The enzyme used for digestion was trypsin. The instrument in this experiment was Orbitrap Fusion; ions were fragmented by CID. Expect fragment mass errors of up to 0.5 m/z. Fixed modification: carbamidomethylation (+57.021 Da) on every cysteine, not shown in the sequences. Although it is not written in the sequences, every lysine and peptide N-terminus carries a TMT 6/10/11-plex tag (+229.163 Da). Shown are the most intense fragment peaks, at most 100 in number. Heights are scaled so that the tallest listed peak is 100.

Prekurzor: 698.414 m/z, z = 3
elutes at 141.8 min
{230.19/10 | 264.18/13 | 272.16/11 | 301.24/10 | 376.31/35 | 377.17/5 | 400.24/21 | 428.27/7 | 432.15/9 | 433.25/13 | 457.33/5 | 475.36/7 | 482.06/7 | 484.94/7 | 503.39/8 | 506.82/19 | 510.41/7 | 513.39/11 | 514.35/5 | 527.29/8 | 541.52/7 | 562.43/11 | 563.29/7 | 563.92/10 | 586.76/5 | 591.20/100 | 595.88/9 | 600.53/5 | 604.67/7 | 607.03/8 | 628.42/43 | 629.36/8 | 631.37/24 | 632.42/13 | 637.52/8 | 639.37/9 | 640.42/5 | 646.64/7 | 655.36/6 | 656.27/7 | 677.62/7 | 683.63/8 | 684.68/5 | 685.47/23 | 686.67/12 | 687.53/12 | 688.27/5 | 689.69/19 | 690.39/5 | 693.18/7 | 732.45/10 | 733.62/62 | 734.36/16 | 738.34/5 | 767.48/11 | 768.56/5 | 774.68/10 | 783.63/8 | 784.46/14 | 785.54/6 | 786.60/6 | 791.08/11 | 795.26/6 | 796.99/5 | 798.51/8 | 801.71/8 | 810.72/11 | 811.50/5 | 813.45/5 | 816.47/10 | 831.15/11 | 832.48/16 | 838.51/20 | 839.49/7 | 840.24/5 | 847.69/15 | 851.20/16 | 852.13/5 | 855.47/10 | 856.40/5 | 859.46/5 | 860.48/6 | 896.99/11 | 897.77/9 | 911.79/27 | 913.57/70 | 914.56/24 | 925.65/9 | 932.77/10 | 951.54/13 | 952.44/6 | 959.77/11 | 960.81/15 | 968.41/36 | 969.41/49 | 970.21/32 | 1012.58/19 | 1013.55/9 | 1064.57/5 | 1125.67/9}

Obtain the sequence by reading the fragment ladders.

The uncharged mass of the precursor at m/z 698.414 (3+) is 2092.220 Da.

The y series is read from the C-terminus and starts from water plus a proton (19.018):
y2 272.16: +253.14 = a gap that may be P + R (this step gives no order)
y3 428.27: +156.11 = R
y4 527.29: +99.02 = V
y6 784.46: +257.17 = a gap that may be A + W, or C(+57.02) + P, or E + Q, or R + T (this step gives no order)
y7 855.47: +71.01 = A
y8 968.41: +112.94 = L/I
How far from the last y ion to MH+? 1124.82 = a stretch that the mass alone does not identify

b series, N-terminal end first, starting from the mass of a proton (1.007):
b1 301.24: +300.23 = A with the terminal +229.16
b2 400.24: +99.00 = V
b3 513.39: +113.15 = L/I
b4 628.42: +115.03 = D
b5 685.47: +57.05 = G
b6 798.51: +113.04 = L/I
b7 913.57: +115.06 = D
b8 1012.58: +99.01 = V
b9 1125.67: +113.09 = L/I

These singly charged ions give only part of the sequence: AVLDGLDVLLA[257.17 Da]VR[253.14 Da]. Leu and Ile weigh the same, so both are written L.

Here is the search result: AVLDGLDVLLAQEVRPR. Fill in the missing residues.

257.17: QE, 257.101 by calculation
253.14: PR, 253.154 by calculation
Total: 2092.221 Da calculated, 2092.220 Da from the precursor.

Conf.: very strong, 99%
Fragment annotation: 272.16 y2, 428.27 y3, 527.29 y4, 264.18 y4++, 784.46 y6, 855.47 y7, 968.41 y8, 484.94 y8++, 541.52 y9++, 591.20 y10++, 733.62 y13++, 791.08 y14++, 847.69 y15++, 896.99 y16++, 301.24 b1, 400.24 b2, 513.39 b3, 628.42 b4, 685.47 b5, 798.51 b6, 913.57 b7, 1012.58 b8, 506.82 b8++, 1125.67 b9, 911.79 b15++, 639.37 y5-NH3 or y11-H2O++, 838.51 y7-NH3 or y15-H2O++, 514.35 b3 M+1, 629.36 b4 M+1, 785.54 y6 M+1, 856.40 y7 M+1, 914.56 b7 M+1, 1013.55 b8 M+1